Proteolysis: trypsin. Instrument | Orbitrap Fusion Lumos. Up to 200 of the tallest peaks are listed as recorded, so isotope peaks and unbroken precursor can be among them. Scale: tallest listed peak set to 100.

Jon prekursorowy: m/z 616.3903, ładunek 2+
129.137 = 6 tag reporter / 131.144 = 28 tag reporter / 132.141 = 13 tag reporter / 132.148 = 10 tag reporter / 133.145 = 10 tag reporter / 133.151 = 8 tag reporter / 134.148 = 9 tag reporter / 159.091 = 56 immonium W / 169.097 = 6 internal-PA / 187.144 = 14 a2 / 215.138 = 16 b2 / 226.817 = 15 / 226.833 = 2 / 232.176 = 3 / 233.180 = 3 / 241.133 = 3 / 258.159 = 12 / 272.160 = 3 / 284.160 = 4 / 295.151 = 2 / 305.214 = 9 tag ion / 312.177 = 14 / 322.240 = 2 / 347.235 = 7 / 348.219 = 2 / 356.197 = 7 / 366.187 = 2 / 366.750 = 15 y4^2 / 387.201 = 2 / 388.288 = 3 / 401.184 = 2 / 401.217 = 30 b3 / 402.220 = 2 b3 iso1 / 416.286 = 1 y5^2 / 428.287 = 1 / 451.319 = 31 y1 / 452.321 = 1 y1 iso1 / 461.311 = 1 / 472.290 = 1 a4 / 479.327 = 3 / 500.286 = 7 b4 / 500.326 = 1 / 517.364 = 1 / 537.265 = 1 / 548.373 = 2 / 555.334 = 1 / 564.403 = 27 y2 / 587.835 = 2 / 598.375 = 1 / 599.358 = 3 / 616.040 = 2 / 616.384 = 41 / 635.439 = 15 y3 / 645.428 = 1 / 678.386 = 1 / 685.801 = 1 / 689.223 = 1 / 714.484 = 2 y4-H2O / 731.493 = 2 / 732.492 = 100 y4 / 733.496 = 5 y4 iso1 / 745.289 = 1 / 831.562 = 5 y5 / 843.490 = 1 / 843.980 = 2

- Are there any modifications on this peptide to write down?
  Yes (a TMTpro tag on K8).

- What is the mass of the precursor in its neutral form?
  Neutral mass = 2 × (m/z − 1.00728) = 1230.766 Da.

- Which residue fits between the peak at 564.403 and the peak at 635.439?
  Here the gap is 71.036, a match for alanine (A) with its residue mass of 71.037.

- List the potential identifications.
  TLWVPALK(+304.21), secure, 99%

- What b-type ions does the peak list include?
  b2, b3 and b4.

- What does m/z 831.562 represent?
  The signal at m/z 831.562 corresponds to y5, namely the last 5 residues (VPALK), charge 1+.

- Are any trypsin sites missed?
  None were missed.

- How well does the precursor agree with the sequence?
  Calc. m/z 616.3903, error 0.0 ppm.